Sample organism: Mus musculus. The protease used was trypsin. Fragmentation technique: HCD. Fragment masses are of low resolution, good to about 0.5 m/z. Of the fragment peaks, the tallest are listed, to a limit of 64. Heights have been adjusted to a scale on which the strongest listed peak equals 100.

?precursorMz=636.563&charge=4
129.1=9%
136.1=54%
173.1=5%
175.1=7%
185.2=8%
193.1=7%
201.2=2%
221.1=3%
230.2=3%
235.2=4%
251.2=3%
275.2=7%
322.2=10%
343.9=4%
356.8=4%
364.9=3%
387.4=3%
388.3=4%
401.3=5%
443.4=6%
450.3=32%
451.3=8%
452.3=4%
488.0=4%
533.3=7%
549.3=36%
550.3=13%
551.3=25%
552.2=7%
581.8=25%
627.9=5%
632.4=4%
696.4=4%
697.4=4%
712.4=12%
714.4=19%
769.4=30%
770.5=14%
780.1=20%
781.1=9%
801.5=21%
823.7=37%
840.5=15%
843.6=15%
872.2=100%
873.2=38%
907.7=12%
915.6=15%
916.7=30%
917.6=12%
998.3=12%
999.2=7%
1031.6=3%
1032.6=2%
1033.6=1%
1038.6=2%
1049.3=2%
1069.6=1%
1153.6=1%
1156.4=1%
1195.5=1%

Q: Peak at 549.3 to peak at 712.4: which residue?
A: The spacing of 163.1 matches tyrosine (Y), whose residue mass is 163.1.

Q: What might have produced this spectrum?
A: KTASYYSPSGQREFTAGYVQFR - very strong, 99%

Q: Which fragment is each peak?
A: 136.1 = Imm-Y; 175.1 = y1; 230.2 = b2; 275.2 = y4(2+); 322.2 = y2; 356.8 = y5(2+); 388.3 = b4; 401.3 = b7(2+); 450.3 = y3; 451.3 = y3 13C; 533.3 = b5-18; 549.3 = y4; 550.3 = y4 13C; 551.3 = b5; 552.2 = b5 13C; 581.8 = y15(3+); 696.4 = b6-18; 712.4 = y5; 714.4 = b6; 769.4 = y6; 770.5 = y6 13C; 780.1 = y13(2+); 801.5 = b7; 823.7 = y14(2+); 840.5 = y7; 843.6 = b15-18(2+); 872.2 = y15(2+); 907.7 = b17-18(2+); 915.6 = y16(2+); 916.7 = b17(2+); 998.3 = b18(2+)

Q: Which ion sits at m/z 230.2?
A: m/z 230.2 is b2: the first 2 residues (KT), charge 1+.